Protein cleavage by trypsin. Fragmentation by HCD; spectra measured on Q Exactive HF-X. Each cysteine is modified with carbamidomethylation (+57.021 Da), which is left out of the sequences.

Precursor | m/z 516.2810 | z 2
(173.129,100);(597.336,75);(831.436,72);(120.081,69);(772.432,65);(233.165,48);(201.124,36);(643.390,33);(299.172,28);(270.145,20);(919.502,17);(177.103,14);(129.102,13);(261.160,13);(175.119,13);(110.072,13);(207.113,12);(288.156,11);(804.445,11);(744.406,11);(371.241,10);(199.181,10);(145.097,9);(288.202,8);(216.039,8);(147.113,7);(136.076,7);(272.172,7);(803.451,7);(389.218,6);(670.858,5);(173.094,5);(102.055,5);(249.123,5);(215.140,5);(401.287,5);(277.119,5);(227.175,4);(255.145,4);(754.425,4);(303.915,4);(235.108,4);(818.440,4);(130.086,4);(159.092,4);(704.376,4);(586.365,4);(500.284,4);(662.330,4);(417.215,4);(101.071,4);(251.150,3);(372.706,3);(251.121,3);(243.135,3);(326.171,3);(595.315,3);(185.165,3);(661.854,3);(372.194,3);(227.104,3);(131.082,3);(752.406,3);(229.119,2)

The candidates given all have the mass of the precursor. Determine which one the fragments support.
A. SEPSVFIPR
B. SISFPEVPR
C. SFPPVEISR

Chosen: B (SISFPEVPR).

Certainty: 99%
Fragment assignments:
102.055: E immonium
120.081: F immonium
173.129: a2
175.119: y1
201.124: b2
207.113: internal SF-CO
227.104: internal PE
229.119: internal EV
235.108: internal SF
255.145: y2-NH3
270.145: b3-H2O
272.172: y2
288.156: b3
299.172: y5^2
326.171: internal PEV
371.241: y3
372.706: y6^2
417.215: b4-H2O
500.284: y4
597.336: y5
744.406: y6
831.436: y7